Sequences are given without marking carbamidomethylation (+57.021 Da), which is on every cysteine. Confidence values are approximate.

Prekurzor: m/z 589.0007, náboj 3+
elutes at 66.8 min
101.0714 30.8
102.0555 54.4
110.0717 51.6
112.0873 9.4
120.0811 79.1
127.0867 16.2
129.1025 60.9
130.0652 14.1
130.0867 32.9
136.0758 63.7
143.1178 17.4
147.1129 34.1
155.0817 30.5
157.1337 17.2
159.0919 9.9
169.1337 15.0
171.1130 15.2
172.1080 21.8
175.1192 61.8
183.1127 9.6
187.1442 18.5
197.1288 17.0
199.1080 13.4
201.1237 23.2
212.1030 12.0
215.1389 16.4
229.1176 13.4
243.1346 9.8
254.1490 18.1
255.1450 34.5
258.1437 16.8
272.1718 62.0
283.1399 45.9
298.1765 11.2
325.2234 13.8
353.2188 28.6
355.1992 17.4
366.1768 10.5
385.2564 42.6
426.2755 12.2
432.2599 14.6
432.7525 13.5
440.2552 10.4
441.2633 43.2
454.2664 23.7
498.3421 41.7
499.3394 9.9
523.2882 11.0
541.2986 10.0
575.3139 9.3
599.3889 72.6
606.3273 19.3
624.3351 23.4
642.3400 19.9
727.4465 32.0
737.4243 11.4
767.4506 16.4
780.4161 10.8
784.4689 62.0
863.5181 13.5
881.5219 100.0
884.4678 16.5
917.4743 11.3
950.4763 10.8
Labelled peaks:
101.07,immonium Q
102.06,immonium E
112.09,immonium R-NH3
127.09,PG-CO internal
155.08,PG internal
169.13,PV-CO internal
171.11,a2
175.12,y1
187.14,TL-CO internal
197.13,PV internal
199.11,b2
215.14,TL internal
243.13,LE internal
254.15,PVG internal
255.15,y2-NH3
272.17,y2
283.14,PGQ internal
298.18,b3
353.22,PVGV internal
355.20,b4
385.26,y3
432.26,y8-H2O^2
432.75,y8-NH3^2
441.26,y8^2
454.27,b5
498.34,y4
523.29,b6-H2O
541.30,b6
599.39,y5
624.34,b7-H2O
727.45,y6
737.42,b8-H2O
784.47,y7
863.52,y8-H2O
881.52,y8
884.47,b9
Call: TPVGVSTLEPGQTLLPR (0.99)
Formula: C78H133N21O25
Precursor error: +1.2 ppm
Protein: FERM, ARHGEF and pleckstrin domain-containing protein 2 (FARP2, O94887)
Residues: 22-38
Observed mass: 1763.980 Da

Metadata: Source organism: Homo sapiens. Sample conditions: material: colon tissue; method: LC-MS/MS, Q Exactive HF. Fragmentation technique: HCD.